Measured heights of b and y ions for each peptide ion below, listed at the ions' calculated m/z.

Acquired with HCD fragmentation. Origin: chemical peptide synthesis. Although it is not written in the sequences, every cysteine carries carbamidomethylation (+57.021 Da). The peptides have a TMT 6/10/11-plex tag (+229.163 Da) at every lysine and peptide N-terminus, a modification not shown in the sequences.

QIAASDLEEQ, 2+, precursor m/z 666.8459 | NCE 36
mz 147.076 intensity 509 (y1), mz 276.119 intensity 60 (y2), mz 358.229 intensity 210 (b1), mz 471.313 intensity 230 (b2),
mz 542.350 intensity 300 (b3), mz 613.387 intensity 260 (b4), mz 700.419 intensity 110 (b5), mz 815.446 intensity 999 (b6),
mz 928.530 intensity 260 (b7), mz 1057.573 intensity 250 (b8), mz 1186.615 intensity 80 (b9)

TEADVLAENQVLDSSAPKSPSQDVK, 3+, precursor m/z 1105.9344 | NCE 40
mz 331.218 intensity 100 (b1), mz 376.276 intensity 220 (y1), mz 460.260 intensity 190 (b2), mz 475.344 intensity 340 (y2),
mz 531.298 intensity 70 (b3), mz 590.371 intensity 70 (y3), mz 646.325 intensity 999 (b4), mz 718.430 intensity 50 (y4),
mz 722.432 intensity 100 (y9^2+), mz 745.393 intensity 569 (b5), mz 805.462 intensity 30 (y5), mz 844.983 intensity 50 (y12^2+),
mz 858.477 intensity 430 (b6), mz 902.514 intensity 240 (y6), mz 929.514 intensity 280 (b7), mz 989.547 intensity 130 (y7),
mz 1058.557 intensity 190 (b8), mz 1172.600 intensity 110 (b9), mz 1300.658 intensity 70 (b10), mz 1399.727 intensity 40 (b11),
mz 1443.857 intensity 120 (y9), mz 1627.838 intensity 30 (b13), mz 1688.958 intensity 20 (y12)

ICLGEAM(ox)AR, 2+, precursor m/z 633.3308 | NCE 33
mz 175.119 intensity 999 (y1), mz 246.156 intensity 220 (y2), mz 343.254 intensity 839 (b1), mz 464.229 intensity 300 (y4),
mz 503.285 intensity 420 (b2), mz 616.369 intensity 350 (b3), mz 650.293 intensity 170 (y6), mz 673.390 intensity 230 (b4),
mz 763.377 intensity 100 (y7), mz 802.433 intensity 819 (b5), mz 873.470 intensity 549 (b6), mz 923.407 intensity 280 (y8),
mz 1020.506 intensity 170 (b7), mz 1091.543 intensity 130 (b8)

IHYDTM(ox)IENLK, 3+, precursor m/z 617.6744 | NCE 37
mz 240.660 intensity 106 (b2^2+), mz 322.192 intensity 76 (b3^2+), mz 343.254 intensity 242 (b1), mz 376.276 intensity 954 (y1),
mz 379.705 intensity 999 (b4^2+), mz 430.229 intensity 802 (b5^2+), mz 480.313 intensity 620 (b2), mz 489.360 intensity 469 (y2),
mz 503.747 intensity 666 (b6^2+), mz 560.289 intensity 61 (b7^2+), mz 603.403 intensity 711 (y3), mz 624.810 intensity 30 (b8^2+),
mz 643.377 intensity 121 (b3), mz 732.445 intensity 530 (y4), mz 758.403 intensity 303 (b4), mz 845.529 intensity 197 (y5),
mz 859.451 intensity 121 (b5), mz 1006.487 intensity 61 (b6)

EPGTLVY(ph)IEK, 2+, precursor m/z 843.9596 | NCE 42
mz 359.213 intensity 999 (b1), mz 376.276 intensity 609 (y1), mz 456.266 intensity 70 (b2), mz 505.318 intensity 280 (y2),
mz 513.287 intensity 80 (b3), mz 614.335 intensity 190 (b4), mz 618.402 intensity 220 (y3), mz 727.419 intensity 210 (b5),
mz 826.487 intensity 140 (b6), mz 861.432 intensity 190 (y4), mz 960.500 intensity 80 (y5), mz 1069.517 intensity 40 (b7),
mz 1073.584 intensity 30 (y6), mz 1328.706 intensity 70 (y9)

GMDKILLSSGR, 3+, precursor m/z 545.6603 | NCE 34
mz 175.119 intensity 500 (y1), mz 232.140 intensity 50 (y2), mz 287.192 intensity 90 (b1), mz 319.172 intensity 80 (y3),
mz 406.204 intensity 190 (y4), mz 418.232 intensity 80 (b2), mz 445.762 intensity 430 (b4^2+), mz 502.304 intensity 729 (b5^2+),
mz 519.289 intensity 230 (y5), mz 533.259 intensity 679 (b3), mz 551.861 intensity 999 (y8^2+), mz 558.846 intensity 839 (b6^2+),
mz 609.374 intensity 60 (y9^2+), mz 615.388 intensity 480 (b7^2+), mz 632.373 intensity 270 (y6), mz 658.904 intensity 310 (b8^2+),
mz 674.895 intensity 80 (y10^2+), mz 702.420 intensity 200 (b9^2+), mz 730.931 intensity 649 (b10^2+), mz 745.457 intensity 160 (y7),
mz 1116.685 intensity 20 (b6)

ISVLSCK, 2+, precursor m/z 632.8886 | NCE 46
mz 343.254 intensity 639 (b1), mz 376.276 intensity 440 (y1), mz 430.286 intensity 999 (b2), mz 529.355 intensity 400 (b3),
mz 536.306 intensity 220 (y2), mz 623.338 intensity 300 (y3), mz 642.439 intensity 230 (b4), mz 736.422 intensity 160 (y4),
mz 922.523 intensity 80 (y6)

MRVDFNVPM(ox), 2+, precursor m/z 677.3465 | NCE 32
mz 166.053 intensity 140 (y1), mz 263.106 intensity 999 (y2), mz 362.174 intensity 30 (y3), mz 366.207 intensity 170 (b4^2+),
mz 439.741 intensity 20 (b5^2+), mz 496.763 intensity 490 (b6^2+), mz 517.312 intensity 20 (b2), mz 546.297 intensity 370 (b7^2+),
mz 594.823 intensity 110 (b8^2+), mz 616.380 intensity 10 (b3), mz 731.407 intensity 140 (b4), mz 878.476 intensity 30 (b5),
mz 992.518 intensity 350 (b6), mz 1091.587 intensity 400 (b7)

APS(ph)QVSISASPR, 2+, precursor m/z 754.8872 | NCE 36
mz 175.119 intensity 350 (y1), mz 272.172 intensity 270 (y2), mz 301.207 intensity 999 (b1), mz 359.204 intensity 70 (y3),
mz 398.260 intensity 30 (b2), mz 430.241 intensity 60 (y4), mz 517.273 intensity 130 (y5), mz 630.357 intensity 80 (y6),
mz 717.389 intensity 210 (y7), mz 816.457 intensity 80 (y8), mz 944.516 intensity 80 (y9)

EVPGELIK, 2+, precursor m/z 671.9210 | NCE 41
mz 359.213 intensity 999 (b1), mz 376.276 intensity 380 (y1), mz 443.284 intensity 20 (y6^2+), mz 458.281 intensity 430 (b2),
mz 489.360 intensity 160 (y2), mz 555.334 intensity 20 (b3), mz 602.444 intensity 120 (y3), mz 612.355 intensity 30 (b4),
mz 731.486 intensity 40 (y4), mz 741.398 intensity 140 (b5), mz 788.508 intensity 70 (y5), mz 854.482 intensity 80 (b6),
mz 885.561 intensity 440 (y6), mz 967.566 intensity 40 (b7), mz 984.629 intensity 70 (y7)

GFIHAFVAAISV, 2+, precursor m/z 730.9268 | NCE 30
mz 205.118 intensity 40 (y2), mz 434.260 intensity 10 (b2), mz 451.758 intensity 549 (b6^2+), mz 501.292 intensity 609 (b7^2+),
mz 536.811 intensity 999 (b8^2+), mz 547.344 intensity 40 (b3), mz 572.329 intensity 619 (b9^2+), mz 628.871 intensity 40 (b10^2+),
mz 672.387 intensity 40 (b11^2+), mz 684.403 intensity 50 (b4), mz 755.440 intensity 60 (b5), mz 902.509 intensity 40 (b6),
mz 1001.577 intensity 30 (b7), mz 1072.614 intensity 30 (b8), mz 1143.651 intensity 20 (b9)

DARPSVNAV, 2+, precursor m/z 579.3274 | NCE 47
mz 118.086 intensity 254 (y1), mz 189.123 intensity 271 (y2), mz 303.166 intensity 68 (y3), mz 335.198 intensity 102 (b4^2+),
mz 345.197 intensity 999 (b1), mz 378.714 intensity 186 (b5^2+), mz 402.235 intensity 17 (y4), mz 416.234 intensity 508 (b2),
mz 428.248 intensity 68 (b6^2+), mz 485.269 intensity 254 (b7^2+), mz 520.788 intensity 68 (b8^2+), mz 572.335 intensity 68 (b3),
mz 586.320 intensity 135 (y6), mz 669.388 intensity 68 (b4), mz 742.421 intensity 34 (y7), mz 756.420 intensity 34 (b5),
mz 813.458 intensity 863 (y8), mz 855.489 intensity 34 (b6), mz 969.531 intensity 17 (b7)

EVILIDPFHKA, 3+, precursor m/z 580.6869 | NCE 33
mz 292.690 intensity 480 (y3^2+), mz 359.213 intensity 50 (b1), mz 366.224 intensity 90 (y4^2+), mz 414.750 intensity 999 (y5^2+),
mz 447.313 intensity 420 (y2), mz 458.281 intensity 110 (b2), mz 472.264 intensity 110 (y6^2+), mz 528.806 intensity 20 (y7^2+),
mz 584.372 intensity 390 (y3), mz 647.374 intensity 50 (b9^2+), mz 684.449 intensity 390 (b4), mz 731.440 intensity 100 (y4),
mz 797.533 intensity 130 (b5), mz 828.493 intensity 160 (y5), mz 912.560 intensity 699 (b6), mz 943.520 intensity 60 (y6),
mz 1056.604 intensity 10 (y7), mz 1156.682 intensity 70 (b8)